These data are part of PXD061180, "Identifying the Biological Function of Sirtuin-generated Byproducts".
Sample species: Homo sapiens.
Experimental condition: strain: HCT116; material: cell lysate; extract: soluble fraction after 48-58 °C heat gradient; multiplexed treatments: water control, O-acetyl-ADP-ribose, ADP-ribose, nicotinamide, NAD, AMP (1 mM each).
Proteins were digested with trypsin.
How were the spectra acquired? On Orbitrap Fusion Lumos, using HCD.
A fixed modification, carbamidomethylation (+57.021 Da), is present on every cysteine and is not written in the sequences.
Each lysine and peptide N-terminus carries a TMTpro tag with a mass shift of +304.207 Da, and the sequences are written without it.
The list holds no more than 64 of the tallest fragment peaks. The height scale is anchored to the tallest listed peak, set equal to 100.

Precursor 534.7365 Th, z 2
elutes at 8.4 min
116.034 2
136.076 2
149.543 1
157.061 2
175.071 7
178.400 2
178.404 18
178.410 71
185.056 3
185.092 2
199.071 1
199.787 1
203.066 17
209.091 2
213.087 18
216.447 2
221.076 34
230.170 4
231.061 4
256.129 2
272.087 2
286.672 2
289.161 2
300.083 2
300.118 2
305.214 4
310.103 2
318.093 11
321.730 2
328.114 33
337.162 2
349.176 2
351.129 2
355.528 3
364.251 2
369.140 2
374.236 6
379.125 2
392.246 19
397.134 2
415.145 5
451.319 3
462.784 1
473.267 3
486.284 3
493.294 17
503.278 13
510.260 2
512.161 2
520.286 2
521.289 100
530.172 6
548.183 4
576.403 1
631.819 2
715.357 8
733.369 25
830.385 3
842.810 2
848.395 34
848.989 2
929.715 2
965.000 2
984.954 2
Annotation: 521.289 b(2), 221.076 y(2), 848.395 b(5), 328.114 internal-PDD, 733.369 b(4), 392.246 b(1), 213.087 internal-PD, 493.294 a(2), 203.066 y(2)-18, 503.278 b(2)-18, 318.093 y(3)-18, 715.357 b(4)-18, 530.172 y(5)-18, 415.145 internal-PDDS, 231.061 internal-DD, 305.214 tag ion, 548.183 y(5), 830.385 b(5)-18, 116.034 y(1)-18, 185.092 internal-PD-28, 364.251 a(1)
Candidate sequences:
1) SEPDDSD, probability 0.85
2) other, probability 0.15
Molecular formula: C36[13C]7H66N8[15N]2O21
Error: +0.5 ppm
Share of listed intensity explained: 67%
Bonds covered: 4 of 6
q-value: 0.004
Taxon: Homo sapiens
Neutral mass: 1067.458 Da
Termini: one end was not made by the enzyme